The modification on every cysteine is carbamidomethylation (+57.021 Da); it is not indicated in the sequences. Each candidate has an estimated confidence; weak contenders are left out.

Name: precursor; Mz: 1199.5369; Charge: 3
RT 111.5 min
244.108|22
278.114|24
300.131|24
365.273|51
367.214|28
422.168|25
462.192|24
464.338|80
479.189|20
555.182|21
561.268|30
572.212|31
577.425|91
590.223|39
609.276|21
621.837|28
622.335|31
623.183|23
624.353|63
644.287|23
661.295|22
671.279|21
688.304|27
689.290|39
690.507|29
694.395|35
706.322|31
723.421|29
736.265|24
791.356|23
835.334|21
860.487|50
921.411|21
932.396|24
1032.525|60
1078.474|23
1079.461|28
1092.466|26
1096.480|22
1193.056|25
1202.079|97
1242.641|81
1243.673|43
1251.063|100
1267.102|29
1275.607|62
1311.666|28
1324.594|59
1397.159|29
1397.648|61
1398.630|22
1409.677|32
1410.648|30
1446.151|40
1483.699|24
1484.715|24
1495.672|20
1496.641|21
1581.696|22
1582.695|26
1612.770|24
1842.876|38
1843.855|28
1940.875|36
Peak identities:
367.214 → y3
624.353 → y6
723.421 → y7
860.487 → y8
1032.525 → y10
1242.641 → y12
621.837 → y12^2+
1409.677 → y13
1581.696 → y15
791.356 → y15^2+
1940.875 → y18
1251.063 → y23^2+
1324.594 → y24^2+
1446.151 → y26^2+
1495.672 → y27^2+
422.168 → b4
479.189 → b5
706.322 → b7
1096.480 → b10
1311.666 → y13-98
1612.770 → y16-98
1842.876 → y18-98
1202.079 → y23-98^2+
1275.607 → y24-98^2+
1397.159 → y26-98^2+
590.223 → b6-17
688.304 → b7-18
689.290 → b7-17
932.396 → b9-17
1078.474 → b10-18
1079.461 → b10-17
244.108 → int GW
278.114 → int YN
300.131 → int NGQ
561.268 → int PSNYV
622.335 → y12^2+ M+1
1582.695 → y15 M+1
Interpretation: GSYNGQVGWFPSNYVTEEGDS(ph)PLGDHVGSLSEK(+4) - 99%
Chemical formula: C154H219[2H]4N40O58P
Calculated mass: 3595.5719 Da
Precursor error: +4.7 ppm
Cleavages seen: 15 of 32
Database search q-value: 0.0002
Protein: SH2/SH3 adapter protein NCK1 (NCK1, P16333)
Residues: 146-178
Protein's organism: Homo sapiens
Measured neutral mass: 3595.589 Da

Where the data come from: The sample originates from Homo sapiens. Recorded for this sample: strain: Jurkat (CD22BBz CAR clone) co-incubated with NALM6; material: cells; time: 15 min co-incubation; extract: phosphopeptides (TiO2 and Fe-NTA enrichment); fraction: high pH fraction 6. Protein digestion was performed with trypsin. Spectra were acquired by HCD fragmentation; the instrument was Q Exactive HF-X.